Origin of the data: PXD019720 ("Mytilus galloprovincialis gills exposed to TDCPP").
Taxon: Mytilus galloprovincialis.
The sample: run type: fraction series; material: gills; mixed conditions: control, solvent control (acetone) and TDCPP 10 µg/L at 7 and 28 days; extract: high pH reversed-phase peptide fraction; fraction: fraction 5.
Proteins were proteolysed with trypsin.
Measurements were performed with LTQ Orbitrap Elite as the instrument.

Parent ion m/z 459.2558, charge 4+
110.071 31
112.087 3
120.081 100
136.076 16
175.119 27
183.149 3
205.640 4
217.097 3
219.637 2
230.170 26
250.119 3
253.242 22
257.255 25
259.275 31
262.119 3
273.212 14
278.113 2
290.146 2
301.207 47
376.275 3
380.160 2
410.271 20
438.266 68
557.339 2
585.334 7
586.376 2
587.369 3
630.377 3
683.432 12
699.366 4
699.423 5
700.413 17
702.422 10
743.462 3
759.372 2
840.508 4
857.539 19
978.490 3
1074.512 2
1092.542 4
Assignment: (tmt)-AHFNYDPLK(tmt)DR (99%)
Formula: C78[13C]8H130N20[15N]2O22 | Precursor error: +0.1 ppm | Intensity explained: 75% | Bonds covered: 7 of 10 | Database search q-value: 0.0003 | From protein: MAGUK p55 subfamily member 6 (MGAL_10B005294, A0A8B6DCW7) | Taxon: Mytilus galloprovincialis
Ions assigned: 175.119 = y1, 290.146 = y2, 857.539 = y5, 301.207 = b1, 438.266 = b2, 219.637 = b2(2+), 585.334 = b3, 1074.512 = b7, 630.377 = y3-NH3, 743.462 = y4-NH3, 840.508 = y5-NH3, 273.212 = a1, 410.271 = a2, 557.339 = a3, 250.119 = internal NY-CO, 262.119 = internal FN, 278.113 = internal NY, 586.376 = internal LK(tmt)D, 683.432 = internal DPLK(tmt), 110.071 = imm. H, 112.087 = imm. R-NH3, 120.081 = imm. F, 136.076 = imm. Y, 230.170 = tag ion